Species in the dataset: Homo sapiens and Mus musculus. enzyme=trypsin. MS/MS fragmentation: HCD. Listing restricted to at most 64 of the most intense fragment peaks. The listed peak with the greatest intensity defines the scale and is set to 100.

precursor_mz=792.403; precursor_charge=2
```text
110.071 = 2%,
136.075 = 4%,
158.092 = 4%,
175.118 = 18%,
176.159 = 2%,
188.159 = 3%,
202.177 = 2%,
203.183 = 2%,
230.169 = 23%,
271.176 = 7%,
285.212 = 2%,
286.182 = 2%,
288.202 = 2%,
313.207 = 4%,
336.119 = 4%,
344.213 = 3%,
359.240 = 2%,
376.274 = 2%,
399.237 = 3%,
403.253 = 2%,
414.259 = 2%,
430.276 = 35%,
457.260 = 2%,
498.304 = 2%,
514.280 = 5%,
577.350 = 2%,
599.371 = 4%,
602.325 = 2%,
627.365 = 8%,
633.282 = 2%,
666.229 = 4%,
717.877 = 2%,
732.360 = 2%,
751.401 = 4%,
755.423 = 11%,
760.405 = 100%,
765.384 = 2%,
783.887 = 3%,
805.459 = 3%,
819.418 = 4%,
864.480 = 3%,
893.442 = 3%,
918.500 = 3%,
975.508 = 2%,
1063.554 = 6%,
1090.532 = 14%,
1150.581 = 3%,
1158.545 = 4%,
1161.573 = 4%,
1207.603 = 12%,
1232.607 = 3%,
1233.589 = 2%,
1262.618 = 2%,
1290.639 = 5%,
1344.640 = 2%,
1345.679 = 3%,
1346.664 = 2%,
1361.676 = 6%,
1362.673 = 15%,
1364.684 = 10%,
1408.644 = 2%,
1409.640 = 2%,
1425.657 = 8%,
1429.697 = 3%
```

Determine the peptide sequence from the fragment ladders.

Taking the precursor at m/z 792.403 with its charge of 2+, we get a neutral mass of 1582.791 Da.

y series read C-terminus first; origin at water plus a proton (19.018):
y1 175.118: +156.100 = R
y2 288.202: +113.084 = L/I
y3 359.240: +71.038 = A
y4 430.276: +71.036 = A
y6 602.325: +172.049 = maybe D + G; order not shown
y7 765.384: +163.059 = Y
y8 893.442: +128.058 = Q
y10 1063.554: +170.112 = maybe A + V, or G + L/I; order not shown
y11 1150.581: +87.027 = S
y12 1207.603: +57.022 = G
Gap from the last y ion to MH+: 376.20 = M(+15.99) with the terminal +229.16

These steps get as far as [+229.1629]-M[+15.9949]GS(170.112 Da)QY(172.049 Da)AALR, leaving the gaps open. Each L may be isoleucine.

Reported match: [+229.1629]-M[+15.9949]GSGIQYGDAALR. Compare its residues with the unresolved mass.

170.112: GI, 170.106 by calculation
172.049: GD, 172.048 by calculation
Its calculated mass is 1582.798 Da, and the precursor gives 1582.791.

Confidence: high, 99%
Fragment ions: y1 at 175.118; y2 at 288.202; y3 at 359.240; y4 at 430.276; y6 at 602.325; y7 at 765.384; y8 at 893.442; y10 at 1063.554; y11 at 1150.581; y12 at 1207.603; b6 at 819.418; y1-NH3 at 158.092; y2-NH3 at 271.176; b3-CH4SO at 457.260; b4-CH4SO at 514.280; b5-CH4SO at 627.365; b6-CH4SO at 755.423; b8-CH4SO at 975.508; b9-CH4SO at 1090.532; b10-CH4SO at 1161.573; b11-CH4SO at 1232.607; precursor-CH4SO²⁺ at 760.405; precursor-NH3²⁺ at 783.887; int YGD at 336.119; immonium Y at 136.075; cleaved tag at 230.169